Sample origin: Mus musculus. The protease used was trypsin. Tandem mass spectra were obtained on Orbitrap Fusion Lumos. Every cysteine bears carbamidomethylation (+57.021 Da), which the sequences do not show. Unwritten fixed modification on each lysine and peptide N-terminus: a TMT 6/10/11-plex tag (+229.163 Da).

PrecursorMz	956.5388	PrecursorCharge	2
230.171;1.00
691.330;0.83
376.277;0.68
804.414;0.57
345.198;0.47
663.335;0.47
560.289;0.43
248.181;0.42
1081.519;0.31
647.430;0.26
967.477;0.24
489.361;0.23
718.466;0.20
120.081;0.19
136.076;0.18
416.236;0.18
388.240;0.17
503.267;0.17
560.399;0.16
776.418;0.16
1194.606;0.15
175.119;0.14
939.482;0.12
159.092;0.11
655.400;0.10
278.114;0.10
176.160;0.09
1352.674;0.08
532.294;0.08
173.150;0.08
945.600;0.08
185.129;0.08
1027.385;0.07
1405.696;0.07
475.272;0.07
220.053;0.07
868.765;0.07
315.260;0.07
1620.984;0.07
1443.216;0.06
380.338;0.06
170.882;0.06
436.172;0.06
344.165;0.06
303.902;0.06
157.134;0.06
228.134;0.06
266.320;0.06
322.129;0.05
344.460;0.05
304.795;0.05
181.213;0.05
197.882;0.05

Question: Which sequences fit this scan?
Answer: DASGMLYNLASAIK - 99%

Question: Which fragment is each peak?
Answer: 376.277 is y1, 489.361 is y2, 560.399 is y3, 647.430 is y4, 718.466 is y5, 945.600 is y7, 345.198 is b1, 416.236 is b2, 503.267 is b3, 560.289 is b4, 691.330 is b5, 804.414 is b6, 967.477 is b7, 1081.519 is b8, 1194.606 is b9, 1352.674 is b11, 1405.696 is b12-H2O, 388.240 is a2, 475.272 is a3, 532.294 is a4, 663.335 is a5, 776.418 is a6, 939.482 is a7, 157.134 is internal LA-CO, 185.129 is internal LA, 228.134 is internal NL, 278.114 is internal YN, 136.076 is Imm-Y, 230.171 is whole tag

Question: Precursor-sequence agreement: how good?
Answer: The mass error is +4.7 ppm, as the calculated m/z is 956.5343.